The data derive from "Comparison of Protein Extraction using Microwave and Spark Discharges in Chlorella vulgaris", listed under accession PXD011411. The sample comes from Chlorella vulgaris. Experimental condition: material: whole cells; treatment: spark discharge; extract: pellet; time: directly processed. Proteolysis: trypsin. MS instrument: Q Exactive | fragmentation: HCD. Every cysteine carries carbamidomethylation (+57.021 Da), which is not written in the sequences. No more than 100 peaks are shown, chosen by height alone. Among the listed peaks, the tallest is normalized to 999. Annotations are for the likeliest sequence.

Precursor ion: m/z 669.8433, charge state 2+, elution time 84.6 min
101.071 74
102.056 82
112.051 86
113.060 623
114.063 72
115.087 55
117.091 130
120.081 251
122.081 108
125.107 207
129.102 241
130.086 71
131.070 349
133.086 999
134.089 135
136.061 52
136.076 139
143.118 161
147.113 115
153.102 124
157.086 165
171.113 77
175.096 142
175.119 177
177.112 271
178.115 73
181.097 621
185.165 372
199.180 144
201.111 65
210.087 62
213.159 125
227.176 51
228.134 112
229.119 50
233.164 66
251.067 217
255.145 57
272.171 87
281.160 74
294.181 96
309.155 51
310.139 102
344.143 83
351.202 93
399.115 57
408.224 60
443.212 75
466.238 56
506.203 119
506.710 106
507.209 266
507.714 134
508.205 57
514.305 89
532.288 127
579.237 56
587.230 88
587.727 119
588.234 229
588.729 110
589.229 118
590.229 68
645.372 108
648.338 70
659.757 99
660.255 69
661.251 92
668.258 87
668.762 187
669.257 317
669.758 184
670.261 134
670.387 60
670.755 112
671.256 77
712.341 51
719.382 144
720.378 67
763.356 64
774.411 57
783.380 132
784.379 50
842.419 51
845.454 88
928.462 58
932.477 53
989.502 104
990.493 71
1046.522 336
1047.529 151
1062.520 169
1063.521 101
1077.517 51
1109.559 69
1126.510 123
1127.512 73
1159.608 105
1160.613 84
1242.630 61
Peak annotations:
185.165 → a2
120.081 → imm(F)
175.119 → y1
1062.520 → y10-CH4SO
719.382 → y7-CH4SO
783.380 → y7
213.159 → b2
1126.510 → y10
1063.521 → y10-CH4SO isotope
443.212 → b4
1127.512 → y10 isotope
720.378 → y7-CH4SO isotope
466.238 → y4
1077.517 → b10
712.341 → y6
784.379 → y7 isotope
Suggested sequence: VIDDIAVM(ox)GFSR 90%
PTMs: oxidation on M8 | Mass error: +5.3 ppm | Matched intensity: 15% | From protein: DUF1421 domain-containing protein (D9Q98_000936, A0A9D4TZ79) | Protein positions: 436-447 | Organism: Chlorella vulgaris | Residues the ladder does not order: V1-I2, V7-M8, G9-F10